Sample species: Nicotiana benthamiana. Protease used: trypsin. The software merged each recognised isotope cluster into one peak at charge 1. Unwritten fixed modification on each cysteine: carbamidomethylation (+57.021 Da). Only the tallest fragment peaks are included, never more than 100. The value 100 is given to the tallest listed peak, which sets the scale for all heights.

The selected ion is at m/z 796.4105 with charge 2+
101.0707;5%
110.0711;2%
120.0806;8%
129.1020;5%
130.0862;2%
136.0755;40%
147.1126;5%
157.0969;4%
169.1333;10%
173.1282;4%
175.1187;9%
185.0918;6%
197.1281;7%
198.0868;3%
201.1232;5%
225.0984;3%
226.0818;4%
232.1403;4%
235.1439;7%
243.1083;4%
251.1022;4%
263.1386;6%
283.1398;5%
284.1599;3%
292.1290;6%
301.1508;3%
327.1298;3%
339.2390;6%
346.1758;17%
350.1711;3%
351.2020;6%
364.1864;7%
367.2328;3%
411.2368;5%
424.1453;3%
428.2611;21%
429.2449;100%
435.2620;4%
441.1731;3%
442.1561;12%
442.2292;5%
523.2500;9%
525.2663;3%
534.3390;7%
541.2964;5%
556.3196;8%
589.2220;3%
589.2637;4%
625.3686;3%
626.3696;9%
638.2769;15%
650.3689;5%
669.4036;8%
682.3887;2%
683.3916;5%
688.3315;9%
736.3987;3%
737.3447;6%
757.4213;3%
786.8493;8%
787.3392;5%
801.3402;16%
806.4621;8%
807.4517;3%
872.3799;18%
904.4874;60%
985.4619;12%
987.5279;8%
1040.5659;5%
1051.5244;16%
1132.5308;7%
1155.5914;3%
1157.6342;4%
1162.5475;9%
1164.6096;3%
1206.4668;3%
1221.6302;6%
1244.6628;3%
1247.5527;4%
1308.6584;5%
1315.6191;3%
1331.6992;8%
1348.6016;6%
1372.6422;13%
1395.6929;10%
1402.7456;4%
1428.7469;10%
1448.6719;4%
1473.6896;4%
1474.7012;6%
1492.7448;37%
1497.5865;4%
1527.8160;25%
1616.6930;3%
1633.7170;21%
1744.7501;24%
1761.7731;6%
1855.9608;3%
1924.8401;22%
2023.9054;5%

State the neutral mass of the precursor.
Subtract 1.00728 from the m/z and multiply the result by 2: 1590.806 Da.

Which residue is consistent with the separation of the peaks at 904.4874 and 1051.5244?
The spacing comes out at 147.0370. That corresponds to methionine (M) with oxidation, residue mass 147.0354.

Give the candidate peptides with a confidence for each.
VPSSGLM[Oxidation]PASDVFIR 0.99

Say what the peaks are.
- y1, 175.1187
- y4, 534.3390
- y6, 736.3987
- y8, 904.4874
- y9, 1051.5244
- y10, 1164.6096
- y11, 1221.6302
- y12, 1308.6584
- y13, 1395.6929
- y14, 1492.7448
- b2, 197.1281
- b3, 284.1599
- b6, 541.2964
- b7, 688.3315
- y9-CH4SO, 987.5279
- y11-CH4SO, 1157.6342
- y12-CH4SO, 1244.6628
- y13-CH4SO, 1331.6992
- y14-CH4SO, 1428.7469
- a2, 169.1333
- PSSGL internal, 442.2292
- PSSGLM[Oxidation] internal, 589.2637
- imm. F, 120.0806

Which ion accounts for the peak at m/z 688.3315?
That peak, m/z 688.3315, is b7: the first 7 residues (VPSSGLM), charge 1+.

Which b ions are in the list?
b2, b3, b6 and b7.

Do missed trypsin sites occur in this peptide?
None.